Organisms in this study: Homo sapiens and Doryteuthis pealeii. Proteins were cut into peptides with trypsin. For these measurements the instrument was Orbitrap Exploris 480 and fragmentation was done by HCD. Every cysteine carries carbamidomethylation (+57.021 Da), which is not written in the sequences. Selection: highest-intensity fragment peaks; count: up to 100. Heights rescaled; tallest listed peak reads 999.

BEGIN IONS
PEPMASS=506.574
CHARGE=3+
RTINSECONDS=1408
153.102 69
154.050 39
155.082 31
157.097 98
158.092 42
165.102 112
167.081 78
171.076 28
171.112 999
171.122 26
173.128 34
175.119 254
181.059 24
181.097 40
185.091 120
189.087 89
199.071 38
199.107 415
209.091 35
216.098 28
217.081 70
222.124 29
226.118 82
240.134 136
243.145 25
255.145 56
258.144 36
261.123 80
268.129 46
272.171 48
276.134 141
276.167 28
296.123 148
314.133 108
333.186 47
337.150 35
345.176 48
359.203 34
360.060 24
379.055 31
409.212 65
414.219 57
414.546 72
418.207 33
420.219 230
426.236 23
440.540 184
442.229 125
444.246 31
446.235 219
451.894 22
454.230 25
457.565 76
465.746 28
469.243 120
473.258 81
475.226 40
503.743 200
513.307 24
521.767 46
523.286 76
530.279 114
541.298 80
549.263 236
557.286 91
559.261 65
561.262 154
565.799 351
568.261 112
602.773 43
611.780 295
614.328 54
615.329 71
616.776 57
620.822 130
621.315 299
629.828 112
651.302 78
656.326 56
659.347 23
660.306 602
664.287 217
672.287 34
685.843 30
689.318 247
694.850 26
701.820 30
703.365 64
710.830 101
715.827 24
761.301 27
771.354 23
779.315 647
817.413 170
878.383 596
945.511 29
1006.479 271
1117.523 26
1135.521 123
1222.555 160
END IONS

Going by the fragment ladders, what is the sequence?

A neutral mass of 1516.700 Da follows from the precursor at m/z 506.574 with charge 3+.

y series, reading in from the C-terminus, initial value water plus a proton (19.018):
y1 175.119: +156.101 = R
y3 333.186: +158.067 = a gap that may be A + S, or G + T (this step gives no order)
y4 420.219: +87.033 = S
y5 549.263: +129.044 = E
y6 664.287: +115.024 = D
y7 779.315: +115.028 = D
y8 878.383: +99.068 = V
y9 1006.479: +128.096 = K
y10 1135.521: +129.042 = E
y11 1222.555: +87.034 = S
Gap from the last y ion to MH+: 295.15 = a gap, left open

Sequence with mass gaps: {295.15}SEKVDDES{158.067}R.

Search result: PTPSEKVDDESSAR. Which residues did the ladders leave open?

Gap 295.15 -> PTP (295.153)
Gap 158.067 -> SA (158.069)
The whole peptide comes to 1516.701 Da, against 1516.700 measured.

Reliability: 99%
Explained peaks:
ion	m/z
y1	175.119
y3	333.186
y4	420.219
y5	549.263
y6	664.287
y7	779.315
y8	878.383
y9	1006.479
y9 2+	503.743
y10	1135.521
y10 2+	568.261
y11	1222.555
y11 2+	611.780
y12 2+	660.306
y12 3+	440.540
y13 2+	710.830
b2	199.107
y1-NH3	158.092
y7-H2O	761.301
y10-H2O 2+	559.261
y11-H2O 2+	602.773
y12-H2O 2+	651.302
y13-H2O 2+	701.820
b2-H2O	181.097
a2	171.112
int(PS-CO)	157.097
int(PS-H2O)	167.081
int(PS)	185.091
int(SE-CO)	189.087
int(SE-H2O)	199.071
int(SE)	217.081
int(EK-H2O)	240.134
int(EK)	258.144
int(PSE-H2O)	296.123
int(PSE)	314.133
int(SEK)	345.176
int(PSEK)	442.229
int(SEKV)	444.246
int(PSEKV)	541.298
int(PSEKVD)	656.326